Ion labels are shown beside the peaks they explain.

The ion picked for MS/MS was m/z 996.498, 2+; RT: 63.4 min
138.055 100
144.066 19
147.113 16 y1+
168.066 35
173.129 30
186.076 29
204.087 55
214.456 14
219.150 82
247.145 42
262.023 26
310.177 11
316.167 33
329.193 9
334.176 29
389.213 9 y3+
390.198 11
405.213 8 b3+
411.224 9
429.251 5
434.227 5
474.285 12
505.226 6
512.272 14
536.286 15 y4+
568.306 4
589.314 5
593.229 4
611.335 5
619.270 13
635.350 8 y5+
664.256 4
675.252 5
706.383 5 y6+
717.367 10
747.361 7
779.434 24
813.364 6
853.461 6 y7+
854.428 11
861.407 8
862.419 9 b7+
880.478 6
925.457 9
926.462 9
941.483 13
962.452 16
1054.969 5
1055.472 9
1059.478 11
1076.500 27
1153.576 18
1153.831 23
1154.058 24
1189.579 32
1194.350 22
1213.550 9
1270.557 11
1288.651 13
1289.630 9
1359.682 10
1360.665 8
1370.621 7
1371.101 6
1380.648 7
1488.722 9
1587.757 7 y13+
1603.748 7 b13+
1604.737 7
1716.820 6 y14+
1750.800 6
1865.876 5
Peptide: FKETNEIYNFAVFNQK [90%]
Elemental formula: C93H134N22O27 | Monoisotopic mass: 1990.9789 Da | Bonds covered: 9 of 15 | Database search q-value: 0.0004 | Species: Plasmodium falciparum
Another precursor seems to contribute: FVSIDTSQNEDFDEAVLNTNKNDNEK, charge 3, m/z 996.12; its peaks: b2+ 247.145, b3+ 334.176, y3+ 390.198, y4+ 505.226, y5+ 619.270, y6+ 747.361, y7+ 861.407, y8+ 962.452, y9+ 1076.500, y10+ 1189.579, y11+ 1288.651, y12+ 1359.682, y13+ 1488.722

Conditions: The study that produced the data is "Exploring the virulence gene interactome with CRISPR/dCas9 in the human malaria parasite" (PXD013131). Organism of origin: Plasmodium falciparum 3D7. Recorded for this sample: strain: 3D7. Digestion protease: trypsin. Fragment spectra were generated by HCD and measured on Q Exactive HF-X.